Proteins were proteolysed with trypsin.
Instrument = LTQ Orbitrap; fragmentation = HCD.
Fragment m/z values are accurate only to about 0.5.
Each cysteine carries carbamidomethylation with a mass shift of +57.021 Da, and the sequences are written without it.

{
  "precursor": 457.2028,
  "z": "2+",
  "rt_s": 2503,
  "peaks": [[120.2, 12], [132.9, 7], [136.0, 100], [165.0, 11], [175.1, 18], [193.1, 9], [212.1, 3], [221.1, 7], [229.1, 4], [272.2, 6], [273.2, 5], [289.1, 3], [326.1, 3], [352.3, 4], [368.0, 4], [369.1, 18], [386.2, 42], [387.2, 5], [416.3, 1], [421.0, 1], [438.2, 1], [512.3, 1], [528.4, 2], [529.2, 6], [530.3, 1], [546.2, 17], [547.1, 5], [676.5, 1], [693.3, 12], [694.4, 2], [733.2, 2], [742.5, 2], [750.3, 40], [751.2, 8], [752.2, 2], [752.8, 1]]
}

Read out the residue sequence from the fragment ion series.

The neutral mass of the precursor (m/z 457.2028, 2+) is 912.391 Da.

y-ion series, C-terminus onward, starting at 19.018 (water plus a proton):
y1 175.1: +156.1 = R
y2 289.1: +114.0 = N
y3 386.2: +97.1 = P
y4 546.2: +160.0 = C(+57.02)
y5 693.3: +147.1 = F
y6 750.3: +57.0 = G
Delta mass, final y ion to intact peptide (MH+): 163.1 = Y

Starting from a proton (1.007), the b series reads from the N-terminus:
b2 221.1: +220.1 = a mass that would fit G + Y
b3 368.0: +146.9 = F

This spectrum was matched to YGFCPNR, which has a computed mass of 912.391 Da.

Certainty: near certain, 99%
Ion assignments:
  386.2 y3
  750.3 y6
  175.1 y1
  369.1 y3-NH3
  546.2 y4
  120.2 imm. F
  693.3 y5
  193.1 a2
  751.2 y6 M+1
  221.1 b2
  529.2 y4-NH3
  272.2 y2-NH3
  547.1 y4 M+1
  387.2 y3 M+1
  368.0 b3
  289.1 y2
  694.4 y5 M+1
  530.3 y4-NH3 M+1